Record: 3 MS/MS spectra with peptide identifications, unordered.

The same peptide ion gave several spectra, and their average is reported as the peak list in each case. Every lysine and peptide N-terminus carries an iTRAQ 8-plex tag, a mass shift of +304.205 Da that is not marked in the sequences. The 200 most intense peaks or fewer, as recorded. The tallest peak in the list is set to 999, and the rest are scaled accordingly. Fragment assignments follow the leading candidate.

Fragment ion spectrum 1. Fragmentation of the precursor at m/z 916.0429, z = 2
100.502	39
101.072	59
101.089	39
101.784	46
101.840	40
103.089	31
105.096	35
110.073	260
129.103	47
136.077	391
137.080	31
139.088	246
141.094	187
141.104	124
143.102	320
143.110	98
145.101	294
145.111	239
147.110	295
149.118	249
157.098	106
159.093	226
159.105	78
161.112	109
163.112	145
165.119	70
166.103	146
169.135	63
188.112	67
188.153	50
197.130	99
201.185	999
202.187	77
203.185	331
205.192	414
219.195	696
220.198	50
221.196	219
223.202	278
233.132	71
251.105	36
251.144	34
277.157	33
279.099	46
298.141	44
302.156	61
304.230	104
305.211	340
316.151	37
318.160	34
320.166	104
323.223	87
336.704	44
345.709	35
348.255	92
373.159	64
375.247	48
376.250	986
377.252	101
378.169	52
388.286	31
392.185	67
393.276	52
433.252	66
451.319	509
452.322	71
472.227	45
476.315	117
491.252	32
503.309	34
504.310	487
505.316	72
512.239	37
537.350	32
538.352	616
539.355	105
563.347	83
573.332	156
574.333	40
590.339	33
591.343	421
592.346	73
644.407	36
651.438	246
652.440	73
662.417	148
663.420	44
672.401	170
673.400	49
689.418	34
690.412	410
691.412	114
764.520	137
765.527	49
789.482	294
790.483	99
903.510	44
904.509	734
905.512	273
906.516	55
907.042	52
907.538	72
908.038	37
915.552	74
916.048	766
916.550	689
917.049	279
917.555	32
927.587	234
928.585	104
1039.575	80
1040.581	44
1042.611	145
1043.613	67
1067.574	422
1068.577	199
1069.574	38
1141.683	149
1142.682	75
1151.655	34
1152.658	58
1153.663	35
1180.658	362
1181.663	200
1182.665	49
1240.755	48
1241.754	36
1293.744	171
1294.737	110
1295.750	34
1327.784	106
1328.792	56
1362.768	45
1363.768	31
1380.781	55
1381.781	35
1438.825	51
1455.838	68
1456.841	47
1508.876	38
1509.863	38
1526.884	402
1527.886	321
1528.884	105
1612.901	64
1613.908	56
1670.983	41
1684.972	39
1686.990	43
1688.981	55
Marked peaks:
- 376.250: b1
- 916.048: precursor^2
- 904.509: b6
- 916.550: precursor^2 iso1
- 538.352: y2
- 451.319: y1
- 504.310: b2
- 1067.574: b7
- 591.343: b3
- 690.412: b4
- 136.077: imm(Y)
- 1180.658: b8
- 305.211: tag ion
- 789.482: b5
- 917.049: precursor^2 iso2
- 905.512: b6 iso1
- 651.438: y3
- 927.587: y5
- 1181.663: b8 iso1
- 1068.577: b7 iso1
- 1293.744: b9
- 672.401: b4-18
- 573.332: b3-18
- 1141.683: y7
- 662.417: a4
- 1042.611: y6
- 764.520: y4
- 476.315: a2
- 691.412: b4 iso1
- 1294.737: b9 iso1
- 1327.784: y9
- 539.355: y2 iso1
- 928.585: y5 iso1
- 377.252: b1 iso1
- 790.483: b5 iso1
- 348.255: a1
- 563.347: a3
- 1039.575: a7
- 1142.682: y7 iso1
- 652.440: y3 iso1
- 592.346: b3 iso1
- 505.316: b2 iso1
- 907.538: precursor-17^2
- 452.322: y1 iso1
- 1455.838: y10
- 392.185: int. DYL
- 1043.613: y6 iso1
- 101.072: imm(Q)
- 1152.658: a8
- 1328.792: y9 iso1
- 1380.781: b10
- 906.516: b6 iso2
- 907.042: precursor-18^2
- 378.169: int. VDY
- 1438.825: y10-17
- 1182.665: b8 iso2
- 765.527: y4 iso1
- 673.400: b4-18 iso1
- 1240.755: y8
- 1456.841: y10 iso1
- 279.099: int. DY
- 1362.768: b10-18
- 663.420: a4 iso1
- 1040.581: a7 iso1
- 574.333: b3-18 iso1
- 1069.574: b7 iso2
- 908.038: precursor-17^2 iso1
- 251.105: int. DY-28
- 1241.754: y8 iso1
- 1153.663: a8 iso1
- 1381.781: b10 iso1
- 1295.750: b9 iso2
- 277.157: int. YL
- 491.252: int. VDYL
- 917.555: precursor^2 iso3
- 137.080: imm(Y) iso1
- 1363.768: b10-18 iso1
Proposed peptide: AQSVVDYLISK (very strong, 99%)
Elemental formula: C69[13C]14H139N19[15N]2O24; Taxon: Escherichia coli

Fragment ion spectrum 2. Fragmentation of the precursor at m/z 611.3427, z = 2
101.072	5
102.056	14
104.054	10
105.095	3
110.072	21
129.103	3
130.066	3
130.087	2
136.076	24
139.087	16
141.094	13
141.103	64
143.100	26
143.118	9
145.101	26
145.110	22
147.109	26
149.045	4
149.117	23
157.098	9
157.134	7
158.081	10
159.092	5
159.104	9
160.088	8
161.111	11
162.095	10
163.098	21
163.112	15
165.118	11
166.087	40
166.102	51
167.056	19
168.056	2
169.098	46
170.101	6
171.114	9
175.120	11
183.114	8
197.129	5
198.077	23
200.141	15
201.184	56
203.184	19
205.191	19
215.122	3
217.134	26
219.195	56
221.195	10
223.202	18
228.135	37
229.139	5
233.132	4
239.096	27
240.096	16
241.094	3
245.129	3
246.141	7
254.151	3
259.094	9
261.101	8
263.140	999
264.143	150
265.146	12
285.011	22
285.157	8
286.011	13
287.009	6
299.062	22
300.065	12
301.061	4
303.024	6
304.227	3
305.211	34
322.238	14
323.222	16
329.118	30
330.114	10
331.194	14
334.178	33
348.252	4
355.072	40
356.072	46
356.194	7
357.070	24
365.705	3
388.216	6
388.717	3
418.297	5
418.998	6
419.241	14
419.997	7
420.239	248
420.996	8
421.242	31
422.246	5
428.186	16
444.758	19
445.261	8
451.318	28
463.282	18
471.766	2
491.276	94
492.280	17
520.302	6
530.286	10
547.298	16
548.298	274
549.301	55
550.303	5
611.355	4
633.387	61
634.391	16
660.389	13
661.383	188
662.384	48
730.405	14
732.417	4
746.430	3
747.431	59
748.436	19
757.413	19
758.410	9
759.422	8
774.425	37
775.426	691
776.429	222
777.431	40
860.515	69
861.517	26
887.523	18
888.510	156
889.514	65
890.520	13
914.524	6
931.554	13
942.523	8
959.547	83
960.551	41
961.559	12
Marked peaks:
- 263.140: y2
- 775.426: b5
- 548.298: b3
- 420.239: b1
- 776.429: b5 iso1
- 661.383: b4
- 888.510: b6
- 264.143: y2 iso1
- 491.276: b2
- 959.547: b7
- 860.515: a6
- 889.514: b6 iso1
- 141.103: int. AP-28
- 633.387: a4
- 747.431: a5
- 549.301: b3 iso1
- 662.384: b4 iso1
- 169.098: int. AP
- 960.551: b7 iso1
- 777.431: b5 iso2
- 166.087: y1
- 228.135: int. LN
- 305.211: tag ion
- 334.178: y3
- 421.242: b1 iso1
- 861.517: a6 iso1
- 748.436: a5 iso1
- 757.413: b5-18
- 463.282: a2
- 492.280: b2 iso1
- 634.391: a4 iso1
- 200.141: int. LN-28
- 931.554: a7
- 890.520: b6 iso2
- 961.559: b7 iso2
- 265.146: y2 iso2
- 530.286: b3-18
- 758.410: b5-18 iso1
- 143.118: int. GL-28
- 171.114: int. GL
- 285.157: int. GLN
- 759.422: b5-18 iso2
- 942.523: b7-17
- 356.194: int. AGLN
- 520.302: a3
- 170.101: int. AP iso1
- 550.303: b3 iso2
- 422.246: b1 iso2
- 229.139: int. LN iso1
- 245.129: y2-18
Proposed peptide: DAGLNIAPF (very strong, 99%)
Elemental formula: C49[13C]7H88N13[15N]O16; Taxon: Escherichia coli

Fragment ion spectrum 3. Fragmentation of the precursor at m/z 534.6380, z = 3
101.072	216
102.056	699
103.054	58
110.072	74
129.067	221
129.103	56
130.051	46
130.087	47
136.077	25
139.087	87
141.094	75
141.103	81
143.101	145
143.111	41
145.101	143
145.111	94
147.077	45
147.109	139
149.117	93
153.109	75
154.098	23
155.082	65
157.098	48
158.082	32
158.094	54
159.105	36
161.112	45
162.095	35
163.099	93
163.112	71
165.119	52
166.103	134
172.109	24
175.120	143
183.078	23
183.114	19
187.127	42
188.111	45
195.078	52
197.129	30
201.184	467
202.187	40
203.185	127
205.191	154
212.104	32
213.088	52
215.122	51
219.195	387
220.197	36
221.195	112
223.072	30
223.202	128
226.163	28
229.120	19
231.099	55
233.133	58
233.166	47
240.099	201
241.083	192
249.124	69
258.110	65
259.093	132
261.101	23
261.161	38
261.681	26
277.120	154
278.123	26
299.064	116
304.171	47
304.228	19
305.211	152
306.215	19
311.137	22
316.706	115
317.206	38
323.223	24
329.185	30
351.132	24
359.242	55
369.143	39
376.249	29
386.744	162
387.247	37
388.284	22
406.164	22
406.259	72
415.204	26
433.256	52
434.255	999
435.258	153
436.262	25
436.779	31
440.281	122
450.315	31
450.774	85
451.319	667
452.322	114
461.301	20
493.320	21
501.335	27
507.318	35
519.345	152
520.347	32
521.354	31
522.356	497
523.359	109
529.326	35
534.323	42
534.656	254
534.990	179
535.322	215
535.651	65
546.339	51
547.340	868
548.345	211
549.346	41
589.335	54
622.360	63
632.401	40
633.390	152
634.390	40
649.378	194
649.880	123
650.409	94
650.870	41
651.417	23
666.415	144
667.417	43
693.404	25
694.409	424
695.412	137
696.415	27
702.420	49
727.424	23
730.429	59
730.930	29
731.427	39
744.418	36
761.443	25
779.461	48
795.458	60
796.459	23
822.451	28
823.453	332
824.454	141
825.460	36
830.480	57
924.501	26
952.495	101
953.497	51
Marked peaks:
- 434.255: b1
- 547.340: b2
- 102.056: imm(E)
- 451.319: y1
- 522.356: y2
- 694.409: b3
- 823.453: b4
- 101.072: imm(Q)
- 548.345: b2 iso1
- 435.258: b1 iso1
- 519.345: a2
- 633.390: y3-17
- 305.211: tag ion
- 666.415: a3
- 824.454: b4 iso1
- 695.412: b3 iso1
- 452.322: y1 iso1
- 523.359: y2 iso1
- 952.495: b5
- 650.409: y3
- 406.259: a1
- 795.458: a4
- 953.497: b5 iso1
- 779.461: y4
- 667.417: a3 iso1
- 549.346: b2 iso2
- 634.390: y3-17 iso1
- 632.401: y3-18
- 825.460: b4 iso2
- 529.326: b2-18
- 520.347: a2 iso1
- 226.163: y1^2
- 696.415: b3 iso2
- 924.501: a5
- 261.681: y2^2
- 761.443: y4-18
- 436.262: b1 iso2
- 796.459: a4 iso1
- 651.417: y3 iso1
- 406.164: int. FEE
- 306.215: tag ion iso1
Proposed peptide: ELFEEQAK (very strong, 99%)
Elemental formula: C58[13C]14H116N16[15N]2O22; Taxon: Escherichia coli

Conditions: Source species: Escherichia coli. Fragmentation | HCD.